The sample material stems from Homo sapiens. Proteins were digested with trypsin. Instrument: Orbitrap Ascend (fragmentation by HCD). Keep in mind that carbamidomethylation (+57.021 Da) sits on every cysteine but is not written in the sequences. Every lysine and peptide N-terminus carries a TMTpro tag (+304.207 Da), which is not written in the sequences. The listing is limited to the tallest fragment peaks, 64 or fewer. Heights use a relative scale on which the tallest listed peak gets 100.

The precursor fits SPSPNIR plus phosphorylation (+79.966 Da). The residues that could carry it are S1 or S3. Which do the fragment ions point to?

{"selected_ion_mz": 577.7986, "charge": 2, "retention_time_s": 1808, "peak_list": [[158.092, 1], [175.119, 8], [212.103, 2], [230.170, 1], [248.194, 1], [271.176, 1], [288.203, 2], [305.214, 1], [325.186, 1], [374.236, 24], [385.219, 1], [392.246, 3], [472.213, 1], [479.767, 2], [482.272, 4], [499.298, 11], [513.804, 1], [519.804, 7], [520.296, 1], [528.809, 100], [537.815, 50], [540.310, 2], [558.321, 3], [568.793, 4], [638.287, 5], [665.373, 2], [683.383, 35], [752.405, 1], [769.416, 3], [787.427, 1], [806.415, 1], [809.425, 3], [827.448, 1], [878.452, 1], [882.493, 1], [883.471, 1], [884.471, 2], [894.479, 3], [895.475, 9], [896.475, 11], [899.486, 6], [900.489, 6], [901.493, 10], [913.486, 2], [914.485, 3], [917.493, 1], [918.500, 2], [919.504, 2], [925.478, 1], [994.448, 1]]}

The peptide is S(ph)PSPNIR; the site is S1. The modification must be on S1, not on S3, to fit b1 at 472.213 and y6 at 683.383.

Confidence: firm, 99%
Peak assignments: 158.092 y1-17 | 175.119 y1 | 212.103 int PN | 271.176 y2-17 | 288.203 y2 | 305.214 tag ion | 325.186 int PNI | 385.219 y3-17 | 472.213 b1 | 482.272 y4-17 | 499.298 y4 | 528.809 parent-98(2+) | 558.321 b3-98 | 568.793 parent-18(2+) | 638.287 b3-18 | 665.373 y6-18 | 683.383 y6 | 769.416 b5-98 | 882.493 b6-98